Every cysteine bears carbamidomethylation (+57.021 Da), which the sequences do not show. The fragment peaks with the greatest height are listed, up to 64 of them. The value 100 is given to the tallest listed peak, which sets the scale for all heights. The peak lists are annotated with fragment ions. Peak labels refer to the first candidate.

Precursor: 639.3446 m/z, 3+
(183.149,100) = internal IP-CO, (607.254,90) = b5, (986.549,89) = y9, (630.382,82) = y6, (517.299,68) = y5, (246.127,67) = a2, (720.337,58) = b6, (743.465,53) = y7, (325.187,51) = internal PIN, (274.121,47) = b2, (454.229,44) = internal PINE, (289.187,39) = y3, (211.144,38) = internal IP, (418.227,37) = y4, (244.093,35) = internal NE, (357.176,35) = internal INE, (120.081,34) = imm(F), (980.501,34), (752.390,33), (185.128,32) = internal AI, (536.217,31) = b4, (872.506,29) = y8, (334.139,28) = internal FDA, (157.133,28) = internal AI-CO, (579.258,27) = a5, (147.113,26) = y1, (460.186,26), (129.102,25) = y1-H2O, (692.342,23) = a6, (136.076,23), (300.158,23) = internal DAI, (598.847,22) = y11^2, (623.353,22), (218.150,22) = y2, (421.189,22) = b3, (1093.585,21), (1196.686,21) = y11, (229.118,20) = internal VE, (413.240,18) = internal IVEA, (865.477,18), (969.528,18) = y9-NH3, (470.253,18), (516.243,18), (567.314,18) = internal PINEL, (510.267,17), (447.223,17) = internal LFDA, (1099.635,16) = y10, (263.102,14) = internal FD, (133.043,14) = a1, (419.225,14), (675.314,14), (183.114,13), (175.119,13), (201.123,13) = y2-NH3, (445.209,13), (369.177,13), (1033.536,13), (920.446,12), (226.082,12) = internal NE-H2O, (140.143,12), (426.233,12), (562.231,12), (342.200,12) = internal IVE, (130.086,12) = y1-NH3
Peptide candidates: {"CLFDAIPINELIVEAAK": "99%"}
PTMs: only the fixed ones
Elemental formula: C87H142N20O26S
Calculated monoisotopic mass: 1915.0125 Da
Error: -0.3 ppm
Bond coverage: 15 of 16
Protein: AAEL008640-PA (AaeL_AAEL008640, Q16Y73)
Position in protein: 250-266
Taxon: Aedes aegypti

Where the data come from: Species of origin: Aedes aegypti aegypti. The sample: material: eggshell from mature ovarian follicles; extract: 6 M guanidine hydrochloride extraction, gel band; time: 4 days after blood meal. For digestion, trypsin was used. MS instrument: Q Exactive Plus.